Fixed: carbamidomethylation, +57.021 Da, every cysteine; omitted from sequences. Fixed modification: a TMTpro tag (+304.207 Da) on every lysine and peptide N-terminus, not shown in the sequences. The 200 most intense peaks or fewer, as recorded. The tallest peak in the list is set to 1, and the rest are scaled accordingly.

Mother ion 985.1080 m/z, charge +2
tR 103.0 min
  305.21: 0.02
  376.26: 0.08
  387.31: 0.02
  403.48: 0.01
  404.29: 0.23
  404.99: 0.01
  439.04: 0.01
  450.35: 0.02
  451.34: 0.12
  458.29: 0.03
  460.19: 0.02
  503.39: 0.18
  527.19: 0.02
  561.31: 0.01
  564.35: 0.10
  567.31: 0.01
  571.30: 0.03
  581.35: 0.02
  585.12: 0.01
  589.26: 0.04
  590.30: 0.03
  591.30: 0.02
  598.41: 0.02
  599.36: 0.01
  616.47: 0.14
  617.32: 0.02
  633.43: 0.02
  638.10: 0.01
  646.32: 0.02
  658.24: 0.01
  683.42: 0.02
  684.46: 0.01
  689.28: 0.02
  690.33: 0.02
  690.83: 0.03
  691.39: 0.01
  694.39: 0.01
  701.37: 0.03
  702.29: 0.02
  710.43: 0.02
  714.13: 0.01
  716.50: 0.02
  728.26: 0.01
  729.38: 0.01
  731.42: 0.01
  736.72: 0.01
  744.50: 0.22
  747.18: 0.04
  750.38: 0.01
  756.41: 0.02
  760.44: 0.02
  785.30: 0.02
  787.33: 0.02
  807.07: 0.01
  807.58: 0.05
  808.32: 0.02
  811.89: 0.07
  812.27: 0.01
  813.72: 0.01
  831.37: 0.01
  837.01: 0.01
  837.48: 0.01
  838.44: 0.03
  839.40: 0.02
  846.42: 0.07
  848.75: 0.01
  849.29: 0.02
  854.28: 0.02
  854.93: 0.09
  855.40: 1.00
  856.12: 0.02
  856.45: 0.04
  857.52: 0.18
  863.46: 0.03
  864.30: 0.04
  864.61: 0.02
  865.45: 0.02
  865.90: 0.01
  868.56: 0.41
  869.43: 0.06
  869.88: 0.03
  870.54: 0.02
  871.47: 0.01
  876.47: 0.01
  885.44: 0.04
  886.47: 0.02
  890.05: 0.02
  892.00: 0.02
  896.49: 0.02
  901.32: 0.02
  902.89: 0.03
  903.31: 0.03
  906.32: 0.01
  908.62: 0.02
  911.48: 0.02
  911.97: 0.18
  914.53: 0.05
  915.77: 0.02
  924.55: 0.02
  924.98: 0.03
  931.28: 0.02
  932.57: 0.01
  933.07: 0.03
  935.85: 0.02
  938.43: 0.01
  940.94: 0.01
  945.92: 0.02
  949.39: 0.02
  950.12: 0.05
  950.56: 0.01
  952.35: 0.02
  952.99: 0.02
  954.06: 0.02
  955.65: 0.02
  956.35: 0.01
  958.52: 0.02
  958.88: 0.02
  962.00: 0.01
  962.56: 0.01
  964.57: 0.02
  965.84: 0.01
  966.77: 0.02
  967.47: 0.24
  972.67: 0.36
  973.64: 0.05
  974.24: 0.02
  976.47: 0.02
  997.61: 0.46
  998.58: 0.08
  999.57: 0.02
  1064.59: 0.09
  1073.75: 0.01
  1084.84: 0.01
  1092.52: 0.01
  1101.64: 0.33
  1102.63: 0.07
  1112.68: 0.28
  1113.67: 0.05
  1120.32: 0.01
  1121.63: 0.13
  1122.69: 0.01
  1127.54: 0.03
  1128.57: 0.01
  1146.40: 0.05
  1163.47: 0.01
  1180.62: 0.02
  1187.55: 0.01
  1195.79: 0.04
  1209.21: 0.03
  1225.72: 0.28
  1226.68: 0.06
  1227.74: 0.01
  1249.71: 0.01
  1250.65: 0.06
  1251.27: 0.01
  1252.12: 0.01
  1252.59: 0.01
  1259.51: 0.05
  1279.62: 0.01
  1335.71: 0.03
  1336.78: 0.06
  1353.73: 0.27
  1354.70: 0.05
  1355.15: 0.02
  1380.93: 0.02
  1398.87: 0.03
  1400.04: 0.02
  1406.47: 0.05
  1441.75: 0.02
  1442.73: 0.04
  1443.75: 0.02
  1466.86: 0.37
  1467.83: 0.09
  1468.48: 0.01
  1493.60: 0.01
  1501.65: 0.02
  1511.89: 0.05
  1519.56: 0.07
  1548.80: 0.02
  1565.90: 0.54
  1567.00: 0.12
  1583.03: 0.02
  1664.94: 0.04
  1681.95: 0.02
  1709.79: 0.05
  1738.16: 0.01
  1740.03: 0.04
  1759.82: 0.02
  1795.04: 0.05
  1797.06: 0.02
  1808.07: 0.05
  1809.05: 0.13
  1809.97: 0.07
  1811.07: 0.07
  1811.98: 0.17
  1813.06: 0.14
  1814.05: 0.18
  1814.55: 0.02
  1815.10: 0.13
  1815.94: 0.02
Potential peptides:
* VVLQLDEPSLIAVLR, probability 99%
Modifications: only the fixed ones | Molecular formula: C84[13C]7H158N20[15N]2O25 | Precursor error: +3.6 ppm | Matched intensity: 47% | Bond coverage: 11 of 14 | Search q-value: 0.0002 | Source protein: Methionine synthase, vitamin-B12 independent, putative (KY5_5651, A0A291QG38) | Protein positions: 164-178 | Stretches of unproven order: P8-L10, A12-V13
Fragment annotation: 1565.90 y14 | 997.61 y9 | 868.56 y8 | 1466.86 y13 | 972.67 b6 | 1101.64 b7 | 1112.68 y10 | 1225.72 y11 | 1353.73 y12 | 404.29 b1 | 744.50 b4 | 503.39 b2 | 857.52 b5 | 616.47 b3 | 1567.00 y14+i | 1467.83 y13+i | 998.58 y9+i | 376.26 a1 | 1102.63 b7+i | 1226.68 y11+i | 1336.78 y12-NH3 | 869.43 y8+i | 1795.04 b14 | 1354.70 y12+i | 973.64 b6+i | 1113.67 y10+i | 1511.89 b11 | 1664.94 b13-NH3 | 571.30 y5 | 1335.71 y12-H2O | 458.29 y4 | 1398.87 b10 | 1681.95 b13 | 716.50 a4 | 617.32 b3+i | 1400.04 b10+i

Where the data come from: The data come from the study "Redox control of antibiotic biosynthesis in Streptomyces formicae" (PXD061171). Taxon: Streptomyces formicae. For digestion, trypsin was used. Measured on Orbitrap Eclipse (CID). Low-resolution MS/MS; allow 0.5 m/z on fragment masses.